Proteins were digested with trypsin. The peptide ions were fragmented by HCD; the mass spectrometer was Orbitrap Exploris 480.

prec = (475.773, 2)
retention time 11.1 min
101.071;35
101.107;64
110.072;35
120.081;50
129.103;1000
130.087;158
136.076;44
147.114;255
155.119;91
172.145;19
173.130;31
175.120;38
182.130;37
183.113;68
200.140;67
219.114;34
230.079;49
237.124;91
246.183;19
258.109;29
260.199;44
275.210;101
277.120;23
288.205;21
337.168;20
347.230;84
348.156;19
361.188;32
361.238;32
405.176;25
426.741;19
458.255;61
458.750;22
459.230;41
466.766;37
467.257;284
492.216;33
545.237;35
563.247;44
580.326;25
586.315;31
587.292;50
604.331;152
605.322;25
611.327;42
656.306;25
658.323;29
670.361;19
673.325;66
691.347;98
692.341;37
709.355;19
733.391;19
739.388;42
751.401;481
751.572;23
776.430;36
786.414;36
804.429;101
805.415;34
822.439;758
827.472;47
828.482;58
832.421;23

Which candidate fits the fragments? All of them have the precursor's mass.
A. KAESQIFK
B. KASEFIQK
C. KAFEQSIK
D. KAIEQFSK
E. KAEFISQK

C, i.e. KAFEQSIK.

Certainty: 0.99
Peaks accounted for: {"101.071": "imm(Q)", "101.107": "a(1)", "120.081": "imm(F)", "129.103": "y(1)-18", "130.087": "y(1)-17", "147.114": "y(1)", "172.145": "a(2)", "182.130": "b(2)-18", "183.113": "b(2)-17", "200.140": "b(2)", "219.114": "AF internal", "258.109": "EQ internal", "260.199": "y(2)", "277.120": "FE internal", "337.168": "b(6)-18(2+)", "347.230": "y(3)", "348.156": "AFE internal", "405.176": "FEQ internal", "459.230": "b(4)-17", "466.766": "prec-18(2+)", "467.257": "prec-17(2+)", "604.331": "y(5)", "691.347": "b(6)", "733.391": "y(6)-18", "751.401": "y(6)", "776.430": "a(7)", "786.414": "b(7)-18", "804.429": "b(7)", "805.415": "y(7)-17", "822.439": "y(7)"}